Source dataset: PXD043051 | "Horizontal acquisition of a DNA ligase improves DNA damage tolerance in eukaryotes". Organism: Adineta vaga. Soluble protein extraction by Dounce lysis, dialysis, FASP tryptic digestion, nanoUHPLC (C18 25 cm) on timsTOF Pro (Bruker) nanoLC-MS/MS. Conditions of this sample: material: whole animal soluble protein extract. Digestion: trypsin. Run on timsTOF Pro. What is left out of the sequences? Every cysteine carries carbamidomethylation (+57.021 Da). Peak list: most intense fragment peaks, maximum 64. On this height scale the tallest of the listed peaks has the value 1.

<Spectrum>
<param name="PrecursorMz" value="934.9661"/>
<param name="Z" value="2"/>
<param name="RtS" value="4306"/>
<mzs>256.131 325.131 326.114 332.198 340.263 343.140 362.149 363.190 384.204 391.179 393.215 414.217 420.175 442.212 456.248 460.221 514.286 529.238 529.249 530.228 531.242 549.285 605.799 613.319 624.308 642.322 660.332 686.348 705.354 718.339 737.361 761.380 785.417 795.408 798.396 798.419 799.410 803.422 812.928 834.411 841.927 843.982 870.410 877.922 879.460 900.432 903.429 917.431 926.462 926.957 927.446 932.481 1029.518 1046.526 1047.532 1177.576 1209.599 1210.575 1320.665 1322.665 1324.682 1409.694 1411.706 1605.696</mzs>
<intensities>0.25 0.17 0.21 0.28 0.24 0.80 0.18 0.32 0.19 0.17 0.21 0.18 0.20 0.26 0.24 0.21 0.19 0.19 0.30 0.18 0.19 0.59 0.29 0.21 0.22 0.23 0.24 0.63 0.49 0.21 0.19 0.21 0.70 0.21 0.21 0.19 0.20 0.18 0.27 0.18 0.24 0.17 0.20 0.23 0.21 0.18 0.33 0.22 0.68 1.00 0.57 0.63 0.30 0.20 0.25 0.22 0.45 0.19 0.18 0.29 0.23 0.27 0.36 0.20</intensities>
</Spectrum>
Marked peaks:
| m/z | ion |
|---|---|
| 363.190 | y3 |
| 549.285 | y5 |
| 686.348 | y6 |
| 785.417 | y7 |
| 932.481 | y8 |
| 1046.526 | y9 |
| 1209.599 | y10 |
| 1322.665 | y11 |
| 1409.694 | y12 |
| 705.354 | y12^2 |
| 798.396 | y14^2 |
| 841.927 | y15^2 |
| 460.221 | b4 |
| 660.332 | b6 |
| 1029.518 | y9-17 |
| 343.140 | b3-18 |
| 442.212 | b4-18 |
| 529.238 | b5-18 |
| 642.322 | b6-18 |
| 926.462 | parent-17^2 |
| 384.204 | int(FVH) |
| 926.957 | parent-17^2 iso1 |
| 1047.532 | y9 iso1 |
Best match: WSSVSIYNFVHSVDTK
ID confidence: high, 99%
Elemental formula: C86H125N21O26 | Calculated mass: 1867.9105 Da | Precursor error: +3.8 ppm | Share of listed intensity explained: 50% | Observed mass: 1867.918 Da